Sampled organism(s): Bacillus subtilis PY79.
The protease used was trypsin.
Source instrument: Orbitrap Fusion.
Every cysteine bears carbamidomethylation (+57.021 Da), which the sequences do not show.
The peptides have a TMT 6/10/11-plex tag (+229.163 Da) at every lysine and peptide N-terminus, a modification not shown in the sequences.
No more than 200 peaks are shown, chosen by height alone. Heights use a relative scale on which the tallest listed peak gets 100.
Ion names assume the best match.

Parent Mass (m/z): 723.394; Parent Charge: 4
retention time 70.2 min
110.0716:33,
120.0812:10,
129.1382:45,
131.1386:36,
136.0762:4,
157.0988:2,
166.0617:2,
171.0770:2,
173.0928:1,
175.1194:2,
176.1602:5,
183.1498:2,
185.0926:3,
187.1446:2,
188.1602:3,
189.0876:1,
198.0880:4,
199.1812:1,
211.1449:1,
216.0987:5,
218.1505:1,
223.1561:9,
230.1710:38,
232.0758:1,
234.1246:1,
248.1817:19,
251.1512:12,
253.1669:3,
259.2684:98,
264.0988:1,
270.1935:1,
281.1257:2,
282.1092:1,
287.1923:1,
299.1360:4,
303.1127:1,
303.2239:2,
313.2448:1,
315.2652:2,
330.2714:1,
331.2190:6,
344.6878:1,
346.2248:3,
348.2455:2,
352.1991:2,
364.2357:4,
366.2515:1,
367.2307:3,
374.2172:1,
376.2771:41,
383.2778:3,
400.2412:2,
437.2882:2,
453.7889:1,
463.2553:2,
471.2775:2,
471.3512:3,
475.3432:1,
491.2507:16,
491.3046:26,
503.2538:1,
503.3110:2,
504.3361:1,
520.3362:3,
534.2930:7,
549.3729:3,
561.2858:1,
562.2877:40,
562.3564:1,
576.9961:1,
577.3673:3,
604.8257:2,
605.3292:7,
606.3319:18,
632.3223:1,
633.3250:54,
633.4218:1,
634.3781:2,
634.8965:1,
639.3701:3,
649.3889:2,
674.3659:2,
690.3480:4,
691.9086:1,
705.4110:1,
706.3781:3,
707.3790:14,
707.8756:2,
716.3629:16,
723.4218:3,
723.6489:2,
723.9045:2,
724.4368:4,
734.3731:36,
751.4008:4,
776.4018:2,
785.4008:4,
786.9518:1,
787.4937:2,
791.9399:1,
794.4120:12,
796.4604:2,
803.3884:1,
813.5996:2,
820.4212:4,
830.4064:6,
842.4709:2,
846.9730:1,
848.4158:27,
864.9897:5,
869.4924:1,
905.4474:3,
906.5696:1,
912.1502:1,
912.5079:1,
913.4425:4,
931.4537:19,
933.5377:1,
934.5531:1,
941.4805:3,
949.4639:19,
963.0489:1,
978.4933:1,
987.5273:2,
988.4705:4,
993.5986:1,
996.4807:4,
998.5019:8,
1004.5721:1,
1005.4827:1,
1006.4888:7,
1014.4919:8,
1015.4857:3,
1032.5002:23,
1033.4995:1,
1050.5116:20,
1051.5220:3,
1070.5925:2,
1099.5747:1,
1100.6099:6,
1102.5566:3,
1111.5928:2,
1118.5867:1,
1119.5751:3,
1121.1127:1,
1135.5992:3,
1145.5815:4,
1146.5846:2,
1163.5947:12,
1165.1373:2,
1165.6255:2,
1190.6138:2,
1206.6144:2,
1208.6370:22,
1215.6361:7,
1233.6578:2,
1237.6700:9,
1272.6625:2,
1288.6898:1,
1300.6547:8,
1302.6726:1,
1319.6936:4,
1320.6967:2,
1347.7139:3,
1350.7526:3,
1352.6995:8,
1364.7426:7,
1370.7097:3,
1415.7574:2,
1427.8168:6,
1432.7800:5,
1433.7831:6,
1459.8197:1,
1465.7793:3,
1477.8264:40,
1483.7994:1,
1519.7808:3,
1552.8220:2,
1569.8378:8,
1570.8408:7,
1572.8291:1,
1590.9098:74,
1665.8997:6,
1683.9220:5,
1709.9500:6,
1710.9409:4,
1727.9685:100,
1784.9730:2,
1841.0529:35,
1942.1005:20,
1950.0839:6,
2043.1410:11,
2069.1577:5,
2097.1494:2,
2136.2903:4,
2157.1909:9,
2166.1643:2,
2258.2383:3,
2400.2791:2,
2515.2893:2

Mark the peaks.
| m/z | ion |
|---|---|
| 110.07 | immonium H |
| 120.08 | immonium F |
| 129.14 | tag reporter |
| 131.14 | tag reporter |
| 171.08 | internal ST-H2O |
| 173.09 | internal AT |
| 183.15 | internal PL-CO |
| 189.09 | internal ST |
| 198.09 | internal TN-H2O |
| 211.14 | internal PL |
| 216.10 | internal TN |
| 223.16 | internal LH-CO |
| 230.17 | tag ion |
| 232.08 | internal CA |
| 251.15 | internal LH |
| 270.19 | internal IR |
| 303.11 | internal CAA |
| 303.22 | a1 |
| 331.22 | b1 |
| 352.20 | internal TLH |
| 364.24 | internal LHL |
| 376.28 | y1 |
| 383.28 | internal LIR |
| 463.26 | a2 |
| 491.25 | b2 |
| 491.30 | y2 |
| 520.34 | internal HLIR |
| 534.29 | a3 |
| 562.29 | b3 |
| 604.83 | y9²⁺ |
| 605.33 | a4 |
| 606.33 | y3 |
| 633.33 | b4 |
| 674.37 | y10-NH3²⁺ |
| 690.35 | y4-NH3 |
| 706.38 | a5 |
| 707.38 | y4 |
| 716.36 | b5-H2O |
| 734.37 | b5 |
| 776.40 | y5-H2O |
| 786.95 | y12-H2O²⁺ |
| 794.41 | y5 |
| 820.42 | a6 |
| 830.41 | b6-H2O |
| 848.42 | b6 |
| 931.45 | b7-H2O |
| 941.48 | y6 |
| 949.46 | b7 |
| 963.05 | y15-NH3²⁺ |
| 998.50 | y7 |
| 1032.50 | b8-H2O |
| 1033.50 | b8-H2O+i |
| 1050.51 | b8 |
| 1051.52 | b8+i |
| 1070.59 | y17-NH3²⁺ |
| 1111.59 | y8 |
| 1121.11 | y18-NH3²⁺ |
| 1135.60 | a9 |
| 1145.58 | b9-H2O |
| 1146.58 | b9-H2O+i |
| 1163.59 | b9 |
| 1165.14 | y19²⁺ |
| 1208.64 | y9 |
| 1272.66 | a10 |
| 1300.65 | b10 |
| 1347.71 | y10-NH3 |
| 1364.74 | y10 |
| 1459.82 | y11-H2O |
| 1477.83 | y11 |
| 1590.91 | y12 |
| 1665.90 | b13-NH3 |
| 1709.95 | y13-H2O |
| 1710.94 | y13-H2O+i |
| 1727.97 | y13 |
| 1841.05 | y14 |
| 1942.10 | y15 |
| 1950.08 | b16 |
| 2043.14 | y16 |
| 2069.16 | a17 |
| 2097.15 | b17 |
| 2157.19 | y17 |
| 2166.16 | b18-H2O |
| 2258.24 | y18 |
| 2400.28 | b20 |
| 2515.29 | b21 |

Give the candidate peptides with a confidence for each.
TCAATNTTLHLIRPLGFSTDDK
Est. probability: 99%

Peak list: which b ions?
b1, b2, b3, b4, b5, b6, b7, b8, b9, b10, b16, b17, b20 and b21.

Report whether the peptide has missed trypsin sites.
None were missed.

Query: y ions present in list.
y1, y2, y3, y4, y5, y6, y7, y8, y9, y10, y11, y12, y13, y14, y15, y16, y17, y18 and y19.

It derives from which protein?
Putative tRNA (cytidine(34)-2'-O)-methyltransferase (cspR, O31590), residues 25 to 46.